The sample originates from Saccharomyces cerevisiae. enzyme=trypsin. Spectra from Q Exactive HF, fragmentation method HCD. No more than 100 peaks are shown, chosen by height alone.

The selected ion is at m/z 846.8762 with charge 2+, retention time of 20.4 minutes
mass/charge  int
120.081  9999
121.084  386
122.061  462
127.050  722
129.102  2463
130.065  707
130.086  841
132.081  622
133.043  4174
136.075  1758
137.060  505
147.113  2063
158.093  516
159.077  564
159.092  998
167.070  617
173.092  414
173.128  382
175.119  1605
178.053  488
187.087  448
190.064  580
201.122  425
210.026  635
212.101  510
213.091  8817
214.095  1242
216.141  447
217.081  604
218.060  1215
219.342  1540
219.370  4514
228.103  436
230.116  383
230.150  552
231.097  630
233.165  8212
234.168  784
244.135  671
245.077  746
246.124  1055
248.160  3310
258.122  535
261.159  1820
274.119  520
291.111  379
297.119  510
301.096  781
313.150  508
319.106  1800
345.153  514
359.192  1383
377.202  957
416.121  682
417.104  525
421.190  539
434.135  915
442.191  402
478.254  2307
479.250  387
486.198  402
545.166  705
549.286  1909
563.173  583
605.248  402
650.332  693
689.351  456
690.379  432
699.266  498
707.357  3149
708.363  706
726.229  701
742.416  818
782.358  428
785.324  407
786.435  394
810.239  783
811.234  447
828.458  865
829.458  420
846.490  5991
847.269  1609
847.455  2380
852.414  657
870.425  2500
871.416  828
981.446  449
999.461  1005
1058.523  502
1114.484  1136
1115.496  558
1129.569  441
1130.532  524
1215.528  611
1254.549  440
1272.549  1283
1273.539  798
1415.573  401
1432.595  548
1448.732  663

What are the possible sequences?
FIC[Carbamidomethyl]GTDEYGTATETK (0.99)

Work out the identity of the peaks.
F immonium 120.081, F immonium 13C 121.084, y1-H2O 129.102, y1-NH3 130.086, C(cam) immonium 133.043, Y immonium 136.075, y1 147.113, GT internal 159.077, TA internal 173.092, C[Carbamidomethyl]G-CO internal 190.064, TD internal 217.081, C[Carbamidomethyl]G internal 218.060, y2-H2O 230.150, TE internal 231.097, a2 233.165, a2 13C 234.168, DE internal 245.077, y2 248.160, b2 261.159, IC[Carbamidomethyl] internal 274.119, C[Carbamidomethyl]GT-H2O internal 301.096, C[Carbamidomethyl]GT internal 319.106, y3-H2O 359.192, y3 377.202, b3 421.190, C[Carbamidomethyl]GTD internal 434.135, y4 478.254, y5 549.286, y6 650.332, y7-H2O 689.351, y7 707.357, y7 13C 708.363, y8-H2O 852.414, y8 870.425, y9-H2O 981.446, y9 999.461, y10 1114.484, y10 13C 1115.496, y11 1215.528, y12-H2O 1254.549, y12 1272.549, y13-NH3 1415.573, y13 1432.595

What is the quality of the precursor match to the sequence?
Error +1.8 ppm vs. calculated m/z 846.8747.

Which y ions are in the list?
y1, y2, y3, y4, y5, y6, y7, y8, y9, y10, y11, y12 and y13.

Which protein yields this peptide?
Methionine--tRNA ligase, cytoplasmic (MES1, P00958), residues 239 to 253.

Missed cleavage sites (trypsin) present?
No.